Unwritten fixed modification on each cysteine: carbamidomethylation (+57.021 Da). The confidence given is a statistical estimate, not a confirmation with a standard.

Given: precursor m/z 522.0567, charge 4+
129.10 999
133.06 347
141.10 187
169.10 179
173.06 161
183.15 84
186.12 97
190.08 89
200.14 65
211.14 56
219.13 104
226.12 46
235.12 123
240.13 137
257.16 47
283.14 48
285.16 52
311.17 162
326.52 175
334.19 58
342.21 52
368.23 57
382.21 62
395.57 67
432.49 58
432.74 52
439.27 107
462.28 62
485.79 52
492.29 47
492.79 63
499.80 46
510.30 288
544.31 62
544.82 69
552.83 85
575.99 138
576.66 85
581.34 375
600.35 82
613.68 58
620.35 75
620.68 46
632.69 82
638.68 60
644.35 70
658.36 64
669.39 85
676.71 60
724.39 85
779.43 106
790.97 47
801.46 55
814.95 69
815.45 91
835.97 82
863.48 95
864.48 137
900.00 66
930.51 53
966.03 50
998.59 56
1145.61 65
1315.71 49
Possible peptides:
* TGKPHVKPIEPIKKSPETV, very likely, 90%
Calculated mass: 2084.1994 Da | Precursor mass error: -0.8 ppm | Explained intensity: 9% | Bond coverage: 6 of 18 | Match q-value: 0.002 | From protein: AT-rich interactive domain-containing protein 4A isoform X2 (LOC113504862, A0A7E5WQX1) | Taxon: Trichoplusia ni | Observed mass: 2084.198 Da | Termini: one end was not made by the enzyme | Order taken from the database: T1-K3, P4-V6, P8-E10, I12-E17, T18-V19
Fragment matches:
219.13: y2+
395.57: b11+++
499.80: y9++
544.31: b10++
544.82: b10++ 13C
600.35: y16+++
620.35: b6+
669.39: y12++
998.59: y9+

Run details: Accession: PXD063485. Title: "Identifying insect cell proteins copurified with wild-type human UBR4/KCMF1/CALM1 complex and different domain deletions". Organism of origin: Trichoplusia ni. Experimental condition: strain: High Five cells; material: purified recombinant human UBR4/KCMF1/CALM1 complex with copurified insect proteins; extract: HisTrap affinity and size-exclusion purification. Cleavage enzyme: Asp-N. Instrument: Orbitrap Exploris 480, HCD.